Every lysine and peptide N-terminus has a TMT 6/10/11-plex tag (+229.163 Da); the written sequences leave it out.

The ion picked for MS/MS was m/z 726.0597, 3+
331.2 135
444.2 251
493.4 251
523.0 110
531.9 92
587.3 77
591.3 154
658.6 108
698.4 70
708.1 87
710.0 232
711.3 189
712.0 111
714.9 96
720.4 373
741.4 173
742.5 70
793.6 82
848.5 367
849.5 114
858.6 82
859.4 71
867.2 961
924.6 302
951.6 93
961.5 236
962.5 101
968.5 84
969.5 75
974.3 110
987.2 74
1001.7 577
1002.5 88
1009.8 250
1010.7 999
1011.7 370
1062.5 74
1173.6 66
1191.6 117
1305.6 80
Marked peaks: y2 +RR at 331.2 | y8^2 at 493.4 | y14^2 at 867.2 | y15^2 +D at 924.6 | b2 +VD at 444.2 | b3 +F at 591.3 | b5 +EQ at 848.5 | b6 +L at 961.5 | b7 +T at 1062.5 | b7^2 at 531.9 | b8 +E at 1191.6 | b9 +N at 1305.6 | b10^2 +L at 710.0 | b15^2 at 1001.7 | y6-NH3 at 741.4 | y8-NH3 at 968.5 | b8-H2O at 1173.6 | b8-H2O^2 at 587.3 | y13^2 or b12-H2O^2 at 793.6 | y6-NH3 M+1 at 742.5 | b5 M+1 at 849.5 | b6 M+1 at 962.5
Best hit: VDFEQLTENLGQLERR (near certain, 99%)
Mods: only the fixed ones
Formula: C91[13C]4H155N26[15N]O31
Monoisotopic mass: 2175.1487 Da
Precursor mass error: +3.9 ppm
Share of listed intensity explained: 58%
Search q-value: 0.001
Protein match: FH1/FH2 domain-containing protein 1 (FHOD1, Q9Y613)
Taxon: Homo sapiens
Precursor neutral mass: 2175.157 Da

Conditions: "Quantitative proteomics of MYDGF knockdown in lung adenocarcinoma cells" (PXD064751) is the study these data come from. Organism of origin: Homo sapiens. Protein digestion was performed with trypsin. Instrument: Orbitrap Fusion Lumos (fragmentation by CID). Fragment tolerance: 0.5 m/z.